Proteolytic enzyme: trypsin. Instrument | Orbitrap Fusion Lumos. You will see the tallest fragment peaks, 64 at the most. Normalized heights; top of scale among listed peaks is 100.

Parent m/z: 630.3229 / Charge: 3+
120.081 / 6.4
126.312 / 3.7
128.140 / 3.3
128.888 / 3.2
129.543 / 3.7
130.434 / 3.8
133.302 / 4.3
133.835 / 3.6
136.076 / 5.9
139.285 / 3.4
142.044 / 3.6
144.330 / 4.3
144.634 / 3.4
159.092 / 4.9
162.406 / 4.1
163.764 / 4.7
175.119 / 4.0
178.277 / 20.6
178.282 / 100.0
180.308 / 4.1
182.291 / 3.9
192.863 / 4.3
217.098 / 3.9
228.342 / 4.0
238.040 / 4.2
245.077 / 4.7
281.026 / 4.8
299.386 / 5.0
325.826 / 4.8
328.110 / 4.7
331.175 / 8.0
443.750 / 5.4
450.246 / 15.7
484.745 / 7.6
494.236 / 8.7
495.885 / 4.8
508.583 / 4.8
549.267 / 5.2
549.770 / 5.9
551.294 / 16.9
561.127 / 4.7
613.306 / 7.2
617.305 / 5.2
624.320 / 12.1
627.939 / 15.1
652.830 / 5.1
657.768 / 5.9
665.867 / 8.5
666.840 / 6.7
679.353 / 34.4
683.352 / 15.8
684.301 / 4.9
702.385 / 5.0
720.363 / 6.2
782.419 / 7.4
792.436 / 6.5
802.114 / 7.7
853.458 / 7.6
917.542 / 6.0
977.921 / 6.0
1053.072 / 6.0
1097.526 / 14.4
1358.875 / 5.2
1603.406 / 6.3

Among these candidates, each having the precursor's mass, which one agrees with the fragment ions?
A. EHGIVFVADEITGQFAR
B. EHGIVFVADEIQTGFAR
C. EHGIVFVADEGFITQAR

Option B.

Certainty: very high
Interpreted peaks:
mz,ion
120.081,imm F
175.119,y1
331.175,y6-H2O++
450.246,y4
484.745,b9++
549.267,b10++
549.770,b10++ iso1
551.294,y5
624.320,prec-H2O+++
679.353,y6
683.352,b6
720.363,b13++
782.419,b7
792.436,y7
853.458,b8
1097.526,b10